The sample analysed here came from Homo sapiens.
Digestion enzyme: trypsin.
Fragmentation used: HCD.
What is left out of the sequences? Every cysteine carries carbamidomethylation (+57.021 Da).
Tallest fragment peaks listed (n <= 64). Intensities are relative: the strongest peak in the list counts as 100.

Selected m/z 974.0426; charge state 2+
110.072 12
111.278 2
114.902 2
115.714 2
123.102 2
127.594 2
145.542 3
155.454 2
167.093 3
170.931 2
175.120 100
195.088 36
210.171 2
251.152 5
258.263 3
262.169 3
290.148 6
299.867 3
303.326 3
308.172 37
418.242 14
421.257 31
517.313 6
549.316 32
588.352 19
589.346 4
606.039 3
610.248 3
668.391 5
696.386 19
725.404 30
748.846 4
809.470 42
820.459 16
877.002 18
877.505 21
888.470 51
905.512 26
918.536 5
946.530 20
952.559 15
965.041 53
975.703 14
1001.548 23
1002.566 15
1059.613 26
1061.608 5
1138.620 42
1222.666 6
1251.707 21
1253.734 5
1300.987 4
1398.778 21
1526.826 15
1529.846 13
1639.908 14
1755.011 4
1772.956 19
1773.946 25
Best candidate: HGILQFLHIYHAVKDR, firm
Modified residues: none
Elemental formula: C91H139N27O21
Calculated mass: 1946.0639 Da
Explained intensity: 89%
Backbone bonds with an ion: 15 of 15
Marked peaks: 110.072 -> imm H, 167.093 -> a2, 175.120 -> y1, 195.088 -> b2, 251.152 -> internal LH, 290.148 -> y2, 308.172 -> b3, 418.242 -> y3, 421.257 -> b4, 517.313 -> y4, 549.316 -> b5, 588.352 -> y5, 668.391 -> a6, 696.386 -> b6, 725.404 -> y6, 809.470 -> b7, 820.459 -> y13^2, 877.002 -> y14^2, 877.505 -> y14^2 13C, 888.470 -> y7, 905.512 -> y15^2, 918.536 -> a8, 946.530 -> b8, 965.041 -> precursor-H2O^2, 1001.548 -> y8, 1059.613 -> b9, 1138.620 -> y9, 1222.666 -> b10, 1251.707 -> y10, 1398.778 -> y11, 1526.826 -> y12, 1529.846 -> b13, 1639.908 -> y13, 1772.956 -> b15, 1773.946 -> b15 13C